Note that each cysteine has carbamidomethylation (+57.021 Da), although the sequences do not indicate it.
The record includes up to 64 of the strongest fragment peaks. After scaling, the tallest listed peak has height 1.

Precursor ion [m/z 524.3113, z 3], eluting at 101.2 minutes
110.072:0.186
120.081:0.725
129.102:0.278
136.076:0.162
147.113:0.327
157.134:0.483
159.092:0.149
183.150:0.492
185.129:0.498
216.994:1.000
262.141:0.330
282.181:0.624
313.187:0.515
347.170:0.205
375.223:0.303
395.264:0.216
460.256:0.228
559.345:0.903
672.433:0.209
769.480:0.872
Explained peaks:
147.113  y1 +K
262.141  y2 +D
375.223  y3 +I
559.345  y5 +AI
672.433  y6 +I
769.480  y7 +P
185.129  b2 +LA
313.187  b3 +Q
460.256  b4 +F
129.102  y1-H2O
157.134  a2
282.181  int(PIA)
347.170  int(AQF)
395.264  int(PIAI)
120.081  Imm-F
Best match: LAQFLQTPIAIIDK
Posterior probability: 99%
Mods: none
Elemental formula: C74H123N17O20
Monoisotopic mass: 1569.9130 Da
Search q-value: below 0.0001
Protein: Ribose-phosphate pyrophosphokinase 1 (prs1, Q8DWM2)
Organism: Streptococcus mutans
Observed mass: 1569.912 Da

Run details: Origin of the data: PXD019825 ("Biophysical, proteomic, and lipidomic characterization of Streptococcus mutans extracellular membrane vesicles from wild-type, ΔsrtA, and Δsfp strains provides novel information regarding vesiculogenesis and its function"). Sample source (organism): Streptococcus mutans serotype C. Experimental condition: material: cytoplasmic membrane; medium: Terleckyj defined medium; genotype: sfp deletion. The protease used was trypsin. Mass spectrometer used: Q Exactive HF.